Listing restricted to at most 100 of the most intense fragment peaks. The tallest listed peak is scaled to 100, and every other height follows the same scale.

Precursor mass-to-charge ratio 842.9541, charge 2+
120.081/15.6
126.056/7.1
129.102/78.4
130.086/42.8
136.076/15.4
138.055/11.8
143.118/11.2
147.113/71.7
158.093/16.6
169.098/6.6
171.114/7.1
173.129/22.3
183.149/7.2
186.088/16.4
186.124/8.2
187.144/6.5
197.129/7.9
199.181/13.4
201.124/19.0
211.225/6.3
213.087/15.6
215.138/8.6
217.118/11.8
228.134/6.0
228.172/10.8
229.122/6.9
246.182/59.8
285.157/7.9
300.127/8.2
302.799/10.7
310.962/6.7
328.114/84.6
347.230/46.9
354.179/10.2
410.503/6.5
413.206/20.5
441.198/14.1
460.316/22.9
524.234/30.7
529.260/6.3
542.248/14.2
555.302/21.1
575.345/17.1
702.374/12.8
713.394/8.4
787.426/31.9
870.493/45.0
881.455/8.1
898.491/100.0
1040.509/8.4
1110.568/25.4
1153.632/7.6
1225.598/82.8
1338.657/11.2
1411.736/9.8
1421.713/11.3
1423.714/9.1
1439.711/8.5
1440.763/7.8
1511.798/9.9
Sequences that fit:
1) NANVRFPVPDDITVK	99%
Modifications: none; Mass error: -0.5 ppm; Neutral mass: 1683.894 Da; Order taken from the database: N1-A2, V4-R5, P7-V8, P9-D10
Assigned peaks: b8 898.491, internal PDD 328.114, b11 1225.598, y1-H2O 129.102, y1 147.113, y2 246.182, y3 347.230, a8 870.493, y1-NH3 130.086, y7 787.426, internal PVPDD 524.234, b10 1110.568, y4 460.316, internal TV-CO 173.129, b5 555.302, internal TV 201.124, y5 575.345, a2 158.093, b2 186.088, internal PD 213.087, Imm-F 120.081, internal PDDIT 542.248, internal PDDI 441.198, b6 702.374, b13-H2O 1421.713, b12 1338.657, y2-H2O 228.172, a13 1411.736, internal IT 215.138, b13 1439.711, b3 300.127, b8-NH3 881.455, internal ANV 285.157, internal PV 197.129, internal IT-CO 187.144

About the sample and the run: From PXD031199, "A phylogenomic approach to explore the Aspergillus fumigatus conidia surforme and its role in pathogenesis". Experimental condition: material: conidial surface peptides (trypsin shaving); medium: potato dextrose agar. The proteins had been digested by trypsin. The instrument in this experiment was Q Exactive HF.